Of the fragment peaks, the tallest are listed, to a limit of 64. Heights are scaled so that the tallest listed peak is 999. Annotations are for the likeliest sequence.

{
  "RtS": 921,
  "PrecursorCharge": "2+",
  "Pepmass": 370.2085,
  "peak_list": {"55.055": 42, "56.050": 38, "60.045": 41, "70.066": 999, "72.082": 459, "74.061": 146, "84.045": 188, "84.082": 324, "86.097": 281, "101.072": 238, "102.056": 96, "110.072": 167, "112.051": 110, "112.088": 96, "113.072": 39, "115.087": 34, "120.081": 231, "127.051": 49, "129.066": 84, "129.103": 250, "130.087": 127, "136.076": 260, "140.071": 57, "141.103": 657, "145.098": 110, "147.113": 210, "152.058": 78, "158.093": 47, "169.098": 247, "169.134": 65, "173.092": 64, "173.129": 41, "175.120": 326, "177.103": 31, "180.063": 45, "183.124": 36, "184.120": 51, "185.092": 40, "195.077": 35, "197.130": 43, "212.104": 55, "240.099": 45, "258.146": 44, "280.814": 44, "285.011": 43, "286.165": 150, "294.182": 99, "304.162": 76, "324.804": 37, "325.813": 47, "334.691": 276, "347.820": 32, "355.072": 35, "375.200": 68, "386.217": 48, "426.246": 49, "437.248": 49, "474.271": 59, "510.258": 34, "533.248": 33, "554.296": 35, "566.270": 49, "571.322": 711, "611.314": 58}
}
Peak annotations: {"70.066": "imm(P)", "72.082": "imm(V)", "84.045": "imm(E-H2O)", "102.056": "imm(E)", "112.088": "imm(R-NH3)", "141.103": "a(2)", "158.093": "y(1)-NH3", "169.098": "b(2)", "169.134": "internal PV-CO", "175.120": "y(1)", "197.130": "internal PV", "286.165": "y(5)++", "294.182": "internal PPV", "304.162": "y(2)", "334.691": "y(6)++", "375.200": "y(3)", "474.271": "y(4)", "554.296": "y(5)-NH3", "571.322": "y(5)"}
Hits:
* APPVAER: firm
Modified residues: none; Theoretical neutral mass: 738.4024 Da; Error: +0.0 ppm; Organism: Homo sapiens; Order not shown by the fragments: none

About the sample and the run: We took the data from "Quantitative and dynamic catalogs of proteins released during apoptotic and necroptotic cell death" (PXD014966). The sample was obtained from Homo sapiens. Sample conditions: time: 3 h; method: label-free. The peptides result from digestion with trypsin. MS2 fragmentation method: HCD.